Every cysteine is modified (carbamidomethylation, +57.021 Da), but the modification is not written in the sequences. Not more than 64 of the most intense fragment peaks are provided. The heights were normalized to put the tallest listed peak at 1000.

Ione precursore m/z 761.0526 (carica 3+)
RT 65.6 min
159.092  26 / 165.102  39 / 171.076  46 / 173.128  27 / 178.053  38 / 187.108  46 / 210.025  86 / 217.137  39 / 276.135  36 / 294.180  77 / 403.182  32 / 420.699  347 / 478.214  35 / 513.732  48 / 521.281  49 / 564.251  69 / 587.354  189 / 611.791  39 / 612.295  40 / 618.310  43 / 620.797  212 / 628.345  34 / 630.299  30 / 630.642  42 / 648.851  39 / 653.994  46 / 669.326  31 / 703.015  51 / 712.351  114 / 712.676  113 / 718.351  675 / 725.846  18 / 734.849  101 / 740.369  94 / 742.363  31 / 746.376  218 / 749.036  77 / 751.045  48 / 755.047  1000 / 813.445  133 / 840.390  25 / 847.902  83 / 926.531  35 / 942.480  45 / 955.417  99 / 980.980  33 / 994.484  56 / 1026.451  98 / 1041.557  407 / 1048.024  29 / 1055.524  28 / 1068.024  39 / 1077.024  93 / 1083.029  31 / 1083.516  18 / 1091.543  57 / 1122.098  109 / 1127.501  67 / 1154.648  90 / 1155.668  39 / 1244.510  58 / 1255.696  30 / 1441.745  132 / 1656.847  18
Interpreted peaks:
187.108  b2+
294.180  y2+
478.214  y8++
513.732  y9++
521.281  b9++
564.251  y10++
587.354  y5+
611.791  y11-H2O++
612.295  y11-NH3++
620.797  y11++
628.345  b11++
725.846  y13-H2O++
734.849  y13++
740.369  b13++
755.047  precursor-H2O+++
813.445  b7+
840.390  y15-NH3++
847.902  b15++
926.531  b8+
955.417  y8+
994.484  b18++
1026.451  y9+
1041.557  b9+
1048.024  y18++
1068.024  b19++
1083.029  y19-NH3++
1091.543  y19++
1127.501  y10+
1154.648  b10+
1255.696  b11+
Match: VSLERLDLDLTADSQPPVFK with a potassium ion in place of a proton (+37.956 Da) (unlocalised) 90%
Protein match: Transcription intermediary factor 1-beta (TRIM28, Q13263)
Organism: Homo sapiens
Precursor neutral mass: 2280.136 Da

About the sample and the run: The specimen is from Homo sapiens. Sample conditions: strain: HEK293T; material: cells; genotype: FLAG-KAP1 overexpression. The enzyme used for digestion was trypsin. Spectra from Q Exactive, fragmentation method HCD.